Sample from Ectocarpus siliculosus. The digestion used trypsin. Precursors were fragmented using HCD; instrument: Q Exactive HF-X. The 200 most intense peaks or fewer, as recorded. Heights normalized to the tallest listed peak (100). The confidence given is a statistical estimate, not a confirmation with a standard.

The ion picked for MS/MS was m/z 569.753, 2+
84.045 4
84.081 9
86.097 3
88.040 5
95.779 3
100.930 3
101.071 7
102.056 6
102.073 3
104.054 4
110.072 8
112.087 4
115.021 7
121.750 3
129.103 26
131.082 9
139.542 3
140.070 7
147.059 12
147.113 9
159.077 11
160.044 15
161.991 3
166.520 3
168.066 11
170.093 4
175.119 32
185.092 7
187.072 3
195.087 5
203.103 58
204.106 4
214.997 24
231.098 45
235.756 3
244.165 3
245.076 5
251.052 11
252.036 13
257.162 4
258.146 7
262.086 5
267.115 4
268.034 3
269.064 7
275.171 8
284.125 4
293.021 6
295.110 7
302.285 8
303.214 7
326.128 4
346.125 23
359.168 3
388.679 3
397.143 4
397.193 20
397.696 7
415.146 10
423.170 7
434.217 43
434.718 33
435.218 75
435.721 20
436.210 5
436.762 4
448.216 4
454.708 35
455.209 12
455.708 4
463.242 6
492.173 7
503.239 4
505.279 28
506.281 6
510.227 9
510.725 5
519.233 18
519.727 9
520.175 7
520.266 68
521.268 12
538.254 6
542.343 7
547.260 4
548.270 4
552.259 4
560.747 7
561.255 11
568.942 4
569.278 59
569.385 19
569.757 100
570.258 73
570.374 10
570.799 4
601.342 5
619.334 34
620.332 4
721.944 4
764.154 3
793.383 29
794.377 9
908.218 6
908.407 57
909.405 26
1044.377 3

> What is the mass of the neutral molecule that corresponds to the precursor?
The m/z less the proton mass (1.00728), all multiplied by 2, is 1137.491 Da.

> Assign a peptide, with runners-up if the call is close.
TEDC(+71.04)VGC(+57.02)KR
Match confidence: 90%
Runners-up: none in contention

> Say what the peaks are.
569.757 [p^2]; 570.258 [p^2 isotope]; 520.266 [y4]; 203.103 [a2]; 908.407 [y7]; 231.098 [b2]; 454.708 [y7^2]; 619.334 [y5]; 175.119 [y1]; 793.383 [y6]; 909.405 [y7 isotope]; 346.125 [b3]; 397.193 [y6^2]; 519.233 [y8^2]; 455.209 [y7^2 isotope]; 521.268 [y4 isotope]; 510.227 [y8-18^2]; 84.081 [imm. K-17]; 397.696 [y6^2 isotope]; 492.173 [a4]; 303.214 [y2]; 560.747 [p-18^2]; 520.175 [b4]; 463.242 [y3]; 102.056 [imm. E]; 245.076 [internal-ED]; 510.725 [y8-18^2 isotope]; 88.040 [imm. D]; 84.045 [imm. E-18]; 204.106 [a2 isotope]; 503.239 [y4-17]; 112.087 [imm. R-17]; 455.708 [y7^2 2nd isotope]; 620.332 [y5 isotope]; 388.679 [y6-17^2]

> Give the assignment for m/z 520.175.
The m/z 520.175 peak is b4, meaning the first 4 residues (TEDC), charge 1+.

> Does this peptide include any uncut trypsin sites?
1 altogether: after K8.

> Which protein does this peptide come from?
Photosystem I iron-sulfur center (psaC, D1J7C7), residues 45 to 53.

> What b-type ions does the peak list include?
b2, b3 and b4.